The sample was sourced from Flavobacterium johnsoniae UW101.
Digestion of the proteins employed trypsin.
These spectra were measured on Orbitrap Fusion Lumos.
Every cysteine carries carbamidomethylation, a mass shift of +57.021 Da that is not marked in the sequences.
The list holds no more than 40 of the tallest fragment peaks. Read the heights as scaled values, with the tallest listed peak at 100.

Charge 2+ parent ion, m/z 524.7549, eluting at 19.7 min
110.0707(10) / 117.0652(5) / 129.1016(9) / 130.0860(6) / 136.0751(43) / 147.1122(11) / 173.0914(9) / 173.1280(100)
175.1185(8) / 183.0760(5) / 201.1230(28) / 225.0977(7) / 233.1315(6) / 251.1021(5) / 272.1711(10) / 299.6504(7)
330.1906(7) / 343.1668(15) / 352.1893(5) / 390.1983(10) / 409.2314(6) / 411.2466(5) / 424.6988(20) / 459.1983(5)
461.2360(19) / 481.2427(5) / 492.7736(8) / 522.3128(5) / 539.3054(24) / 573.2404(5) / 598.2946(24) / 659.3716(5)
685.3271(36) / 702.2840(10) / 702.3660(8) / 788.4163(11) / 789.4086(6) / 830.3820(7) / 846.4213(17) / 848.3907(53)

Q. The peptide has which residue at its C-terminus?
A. The residue is lysine (K).

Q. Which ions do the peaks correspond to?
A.
110.0707 → imm. H
129.1016 → y(1)-H2O
130.0860 → y(1)-NH3
136.0751 → imm. Y
147.1122 → y(1)
173.1280 → a(2)
201.1230 → b(2)
225.0977 → internal SH
251.1021 → internal YS
299.6504 → y(5)++
343.1668 → y(6)++
390.1983 → y(3)
424.6988 → y(7)++
459.1983 → internal YSHA
461.2360 → y(4)
481.2427 → y(8)++
598.2946 → y(5)
685.3271 → y(6)
830.3820 → y(7)-H2O
848.3907 → y(7)

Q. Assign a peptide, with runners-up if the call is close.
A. SLYSHANEK, near certain
Another precursor seems to contribute: M[Oxidation]IEHLHPR [z=2] - y(1) 175.1185, y(2) 272.1711, y(3) 409.2314, y(4) 522.3128, y(5) 659.3716, y(6) 788.4163